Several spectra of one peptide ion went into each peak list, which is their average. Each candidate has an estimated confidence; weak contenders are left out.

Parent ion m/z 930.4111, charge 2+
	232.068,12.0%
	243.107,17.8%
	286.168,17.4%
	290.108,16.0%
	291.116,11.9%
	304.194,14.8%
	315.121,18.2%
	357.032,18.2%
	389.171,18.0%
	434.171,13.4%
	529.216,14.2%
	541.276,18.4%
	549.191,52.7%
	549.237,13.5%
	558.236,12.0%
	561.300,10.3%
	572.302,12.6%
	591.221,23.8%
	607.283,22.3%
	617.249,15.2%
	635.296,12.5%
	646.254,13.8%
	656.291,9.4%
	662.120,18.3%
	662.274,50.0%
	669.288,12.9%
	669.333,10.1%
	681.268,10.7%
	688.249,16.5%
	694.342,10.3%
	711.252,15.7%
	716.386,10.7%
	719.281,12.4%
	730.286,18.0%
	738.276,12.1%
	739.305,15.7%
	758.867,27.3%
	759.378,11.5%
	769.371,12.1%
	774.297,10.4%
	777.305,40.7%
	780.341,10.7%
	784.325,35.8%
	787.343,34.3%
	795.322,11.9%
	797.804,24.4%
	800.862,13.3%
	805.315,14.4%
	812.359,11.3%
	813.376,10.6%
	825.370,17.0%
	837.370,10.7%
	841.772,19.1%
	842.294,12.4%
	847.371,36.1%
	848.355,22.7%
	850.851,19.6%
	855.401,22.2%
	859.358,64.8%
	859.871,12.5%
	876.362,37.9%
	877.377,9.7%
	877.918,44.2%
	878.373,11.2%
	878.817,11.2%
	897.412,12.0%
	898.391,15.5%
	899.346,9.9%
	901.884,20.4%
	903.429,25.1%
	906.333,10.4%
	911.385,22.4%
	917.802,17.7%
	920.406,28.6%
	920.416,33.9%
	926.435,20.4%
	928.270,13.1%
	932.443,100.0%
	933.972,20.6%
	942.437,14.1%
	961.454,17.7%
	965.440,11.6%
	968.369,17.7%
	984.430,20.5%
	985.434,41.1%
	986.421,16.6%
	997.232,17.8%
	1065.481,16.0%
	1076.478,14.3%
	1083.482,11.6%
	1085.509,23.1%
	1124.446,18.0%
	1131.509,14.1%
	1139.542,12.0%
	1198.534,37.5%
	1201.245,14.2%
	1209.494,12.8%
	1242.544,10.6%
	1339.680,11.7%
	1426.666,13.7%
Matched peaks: {"b3": 290.108, "b5": 434.171, "b6": 549.191, "y12(2+)": 656.291, "b7": 662.274, "y6": 669.288, "b8": 777.305, "y7": 784.325, "b9-CH4SO": 812.359, "b9-CH4SO 13C": 813.376, "y16-NH3(2+)": 850.851, "y16(2+)": 859.358, "y16(2+) 13C": 859.871, "b9": 876.362, "b9 13C": 877.377, "y8": 897.412, "precursor-CH4SO(2+)": 898.391, "y9": 984.430, "y10-H2O": 1065.481, "b11": 1076.478, "y10": 1083.482, "y11": 1198.534, "y13": 1426.666}
Proposed peptides:
- AAM(ox)GSDIDVSLDC(cam)AGFSK: 99%
PTMs: oxidation on M3 and carbamidomethylation on C13
Molecular formula: C76H122N20O30S2
Theoretical neutral mass: 1858.8077 Da
Explained intensity: 28%
Cleavages seen: 10 of 17

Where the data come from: Sample species: Zea mays. Ions fragmented via CID.